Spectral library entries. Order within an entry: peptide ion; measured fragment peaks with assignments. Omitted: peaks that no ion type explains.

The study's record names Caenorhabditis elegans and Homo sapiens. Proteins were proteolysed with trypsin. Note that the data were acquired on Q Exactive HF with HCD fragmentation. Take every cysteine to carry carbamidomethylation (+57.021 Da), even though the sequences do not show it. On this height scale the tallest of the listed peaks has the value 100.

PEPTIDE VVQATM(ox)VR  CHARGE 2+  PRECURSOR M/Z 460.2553
72.081	100	imm. V
74.060	9	imm. T
84.044	33	imm. Q-NH3
101.071	27	imm. Q
171.149	69	a2
175.119	43	y1
199.144	16	b2
274.187	15	y2
522.267	7	y4
593.305	14	y5
657.369	21	y6-CH4SO
721.366	11	y6
Probability: 99%

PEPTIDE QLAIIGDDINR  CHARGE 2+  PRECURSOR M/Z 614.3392
86.096	100	imm. L/I
87.056	5	imm. N
101.071	11	a1
158.092	6	y1-NH3
175.119	22	y1
214.155	40	a2
224.139	23	b2-H2O
225.123	11	b2-NH3
242.149	35	b2
295.176	24	b3-H2O
296.161	10	b3-NH3
313.186	27	b3
402.245	23	y3
408.261	8	b4-H2O
409.246	7	b4-NH3
517.273	26	y4
632.305	5	y5
689.321	59	y6
802.404	58	y7
915.495	16	y8
986.525	34	y9
Probability: 99%

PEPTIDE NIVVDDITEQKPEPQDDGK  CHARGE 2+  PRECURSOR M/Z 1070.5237
147.113	7	y1
199.144	6	internal-VV
200.139	100	a2
204.134	23	y2
228.134	95	b2
319.160	15	y3
327.202	85	b3
330.129	8	internal-VDD
344.145	6	internal-DDI
426.272	8	b4
429.197	17	internal-VVDD
434.187	17	y4
445.193	7	internal-DDIT
641.291	11	y6-H2O
656.330	12	b6
659.299	78	y6
682.265	7	internal-PEPQDD
769.403	11	b7
867.388	10	y8-H2O
885.396	60	y8
956.953	8	y17++
1013.483	28	y9
1062.018	7	prec-NH3++
1124.528	11	y10-NH3
1141.542	12	y10
1371.647	26	y12
1481.735	10	b13
1484.715	11	y13
1485.716	15	y13 iso1
1599.748	6	y14
1714.774	21	y15
1813.855	14	y16
Probability: 99%